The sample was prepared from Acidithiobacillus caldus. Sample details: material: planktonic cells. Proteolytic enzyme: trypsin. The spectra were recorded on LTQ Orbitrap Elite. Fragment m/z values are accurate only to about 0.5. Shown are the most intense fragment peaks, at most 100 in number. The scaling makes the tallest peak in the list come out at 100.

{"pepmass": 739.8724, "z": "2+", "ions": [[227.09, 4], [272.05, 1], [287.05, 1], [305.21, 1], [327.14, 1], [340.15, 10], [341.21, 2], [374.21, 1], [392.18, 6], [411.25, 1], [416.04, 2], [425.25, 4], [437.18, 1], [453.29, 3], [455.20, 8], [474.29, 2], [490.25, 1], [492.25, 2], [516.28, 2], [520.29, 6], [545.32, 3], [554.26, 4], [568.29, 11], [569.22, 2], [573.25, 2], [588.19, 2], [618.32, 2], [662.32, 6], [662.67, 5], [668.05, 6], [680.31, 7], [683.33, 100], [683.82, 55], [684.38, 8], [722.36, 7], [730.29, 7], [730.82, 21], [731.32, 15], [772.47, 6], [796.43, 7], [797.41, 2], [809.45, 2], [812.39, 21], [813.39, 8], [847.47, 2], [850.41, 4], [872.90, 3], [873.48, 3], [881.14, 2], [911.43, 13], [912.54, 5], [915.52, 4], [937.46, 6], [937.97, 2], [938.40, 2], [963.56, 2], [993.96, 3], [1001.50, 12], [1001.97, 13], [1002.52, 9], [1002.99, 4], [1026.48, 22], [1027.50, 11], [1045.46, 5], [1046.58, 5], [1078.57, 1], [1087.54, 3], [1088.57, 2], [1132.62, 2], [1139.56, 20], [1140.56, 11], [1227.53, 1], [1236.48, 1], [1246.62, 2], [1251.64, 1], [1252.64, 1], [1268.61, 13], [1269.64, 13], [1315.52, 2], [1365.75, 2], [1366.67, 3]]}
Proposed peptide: IPELDVEYQSASK - secure
PTMs: none | Calculated mass: 1477.7300 Da | Error: +0.1 ppm | Matched intensity: 64% | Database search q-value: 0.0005 | Protein match: Deacylase (BAE27_15825, A0A1E7YIH1) | Species: Acidithiobacillus caldus | Order taken from the database: A11-K13
Marked peaks: 305.21: y3 +ASK, 392.18: y4 +S, 520.29: y5 +Q, 683.33: y6 +Y, 812.39: y7 +E, 911.43: y8 +V, 1026.48: y9 +D, 1139.56: y10 +L, 1268.61: y11 +E, 1365.75: y12 +P, 683.82: y12^2+, 340.15: b3 +IPE, 453.29: b4 +L, 568.29: b5 +D, 796.43: b7 +VE, 1087.54: b9 +YQ, 425.25: a4, 730.82: precursor-H2O^2+, 569.22: b5 isotope, 797.41: b7 isotope, 813.39: y7 isotope, 912.54: y8 isotope, 1027.50: y9 isotope, 1088.57: b9 isotope, 1140.56: y10 isotope, 1269.64: y11 isotope